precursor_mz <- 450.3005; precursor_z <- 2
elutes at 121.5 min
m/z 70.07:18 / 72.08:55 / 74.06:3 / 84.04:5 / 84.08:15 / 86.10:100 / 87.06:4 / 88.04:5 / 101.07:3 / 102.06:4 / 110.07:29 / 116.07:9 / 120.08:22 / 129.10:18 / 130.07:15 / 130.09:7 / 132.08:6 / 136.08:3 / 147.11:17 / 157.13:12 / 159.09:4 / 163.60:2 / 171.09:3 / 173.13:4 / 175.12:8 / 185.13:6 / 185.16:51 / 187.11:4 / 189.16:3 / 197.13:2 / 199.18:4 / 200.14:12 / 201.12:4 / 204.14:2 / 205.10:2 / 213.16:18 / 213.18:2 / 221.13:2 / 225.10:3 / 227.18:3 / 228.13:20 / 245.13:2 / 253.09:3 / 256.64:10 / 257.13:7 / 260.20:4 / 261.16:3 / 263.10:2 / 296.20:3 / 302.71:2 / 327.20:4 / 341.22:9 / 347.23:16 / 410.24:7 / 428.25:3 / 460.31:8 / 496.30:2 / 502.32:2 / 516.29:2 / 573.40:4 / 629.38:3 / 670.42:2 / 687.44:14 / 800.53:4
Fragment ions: y1+ +K at 147.11, y2+ +L at 260.20, y3+ +S at 347.23, y4+ +L at 460.31, y5+ +I at 573.40, y6+ +N at 687.44, y7+ +L at 800.53, b2+ +VL at 213.16, b3+ +N at 327.20, y1-H2O+ at 129.10, y1-NH3+ at 130.09, y6-NH3+ at 670.42, a2+ at 185.16, int(LS-CO) at 173.13, int(IL-CO) at 199.18, int(LN-CO) at 200.14, int(LS) at 201.12, int(IL) at 227.18, int(LN) at 228.13, int(LNI) at 341.22, int(NILS) at 428.25, immonium V at 72.08, immonium K-NH3 at 84.08, immonium L/I at 86.10, immonium N at 87.06
Peptide matches:
1) VLNILSLK	confident
Explained intensity: 64%
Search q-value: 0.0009
Protein: Leucine-rich repeat-containing protein let-4 (sym-1, G5EFP4)
Organism: Caenorhabditis elegans
Measured neutral mass: 898.586 Da
Order taken from the database: none

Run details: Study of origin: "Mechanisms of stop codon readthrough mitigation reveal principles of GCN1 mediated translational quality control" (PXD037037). Species listed for the study: Caenorhabditis elegans and Homo sapiens. The proteins had been digested by trypsin. MS2 spectra: HCD, acquired on Q Exactive HF.